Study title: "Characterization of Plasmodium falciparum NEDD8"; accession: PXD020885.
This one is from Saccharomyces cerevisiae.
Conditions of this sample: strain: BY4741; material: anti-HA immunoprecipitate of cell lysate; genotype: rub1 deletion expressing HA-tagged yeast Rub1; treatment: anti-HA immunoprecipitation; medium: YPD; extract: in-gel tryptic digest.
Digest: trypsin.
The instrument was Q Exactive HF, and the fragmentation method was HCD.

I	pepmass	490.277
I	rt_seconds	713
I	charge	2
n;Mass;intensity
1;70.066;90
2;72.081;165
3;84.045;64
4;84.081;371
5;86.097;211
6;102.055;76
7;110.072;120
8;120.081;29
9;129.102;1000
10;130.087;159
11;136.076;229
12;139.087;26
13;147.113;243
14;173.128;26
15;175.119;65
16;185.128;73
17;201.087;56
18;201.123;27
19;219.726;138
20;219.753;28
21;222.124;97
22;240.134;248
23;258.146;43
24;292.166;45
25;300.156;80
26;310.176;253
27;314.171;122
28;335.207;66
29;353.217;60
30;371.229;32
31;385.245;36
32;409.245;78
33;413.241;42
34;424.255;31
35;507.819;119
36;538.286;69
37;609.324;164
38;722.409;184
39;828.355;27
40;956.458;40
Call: EKLAEVYK (0.99)
Formula: C45H74N10O14; Monoisotopic mass: 978.5386 Da; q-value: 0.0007; Protein: Small ribosomal subunit protein eS24A (RPS24A, P0CX31); Location: 42-49; Residues the ladder does not order: E1-K2
Fragment assignments: 129.102 (y1-18), 84.081 (imm. K-17), 310.176 (y2), 240.134 (b2-18), 147.113 (y1), 136.076 (imm. Y), 86.097 (imm. L/I), 722.409 (y6), 72.081 (imm. V), 609.324 (y5), 130.087 (y1-17), 314.171 (LAE internal), 300.156 (AEV internal), 409.245 (y3), 102.055 (a1), 185.128 (LA internal), 538.286 (y4), 84.045 (imm. E-18), 353.217 (b3-18), 201.087 (AE internal), 292.166 (y2-18), 258.146 (b2), 413.241 (LAEV internal), 371.229 (b3), 424.255 (b4-18)